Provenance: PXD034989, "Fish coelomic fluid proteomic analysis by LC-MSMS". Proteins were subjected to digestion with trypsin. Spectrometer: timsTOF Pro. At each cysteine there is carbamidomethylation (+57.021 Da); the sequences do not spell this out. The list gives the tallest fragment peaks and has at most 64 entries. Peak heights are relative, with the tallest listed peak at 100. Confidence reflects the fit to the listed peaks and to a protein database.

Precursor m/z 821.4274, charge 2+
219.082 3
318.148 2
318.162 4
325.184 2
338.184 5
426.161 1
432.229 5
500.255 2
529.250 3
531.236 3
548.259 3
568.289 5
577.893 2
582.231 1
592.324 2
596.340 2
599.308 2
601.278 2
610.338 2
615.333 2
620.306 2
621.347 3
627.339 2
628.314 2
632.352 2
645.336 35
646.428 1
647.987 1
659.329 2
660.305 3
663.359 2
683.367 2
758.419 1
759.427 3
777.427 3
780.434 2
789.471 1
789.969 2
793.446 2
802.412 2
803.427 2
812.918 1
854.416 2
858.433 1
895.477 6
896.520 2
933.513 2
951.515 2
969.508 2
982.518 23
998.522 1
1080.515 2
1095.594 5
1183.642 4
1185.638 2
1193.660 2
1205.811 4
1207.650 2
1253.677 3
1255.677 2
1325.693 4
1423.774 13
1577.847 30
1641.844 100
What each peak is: 645.34 y5, 758.42 y6 +L, 895.48 y7 +H, 982.52 y8 +S, 1095.59 y9 +L, 1253.68 y11 +AS, 627.34 y11++, 1423.77 y13 +VA, 219.08 b2 +AM(ox), 318.15 b3 +V, 1207.65 b12, 628.31 y5-NH3, 529.25 b6-H2O, 596.34 b7-CH4SO, 683.37 b8-CH4SO, 933.51 b10-CH4SO, 812.92 precursor-NH3++, 1641.84 precursor, 338.18 LSH internal
Candidates:
- AM(ox)VAASLSHLPLMER	high, 99%
PTMs: oxidation on M2
Chemical formula: C70H120N20O21S2
Calculated monoisotopic mass: 1640.8378 Da
Intensity explained: 62%
Bond coverage: 9 of 14
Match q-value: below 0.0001
Protein match: Apolipoprotein M (A0A8D0DDP5)
Position in protein: 44-58
Neutral mass: 1640.840 Da
Order not shown by the fragments: A1-M2, A5-S6, P11-L12, M13-R15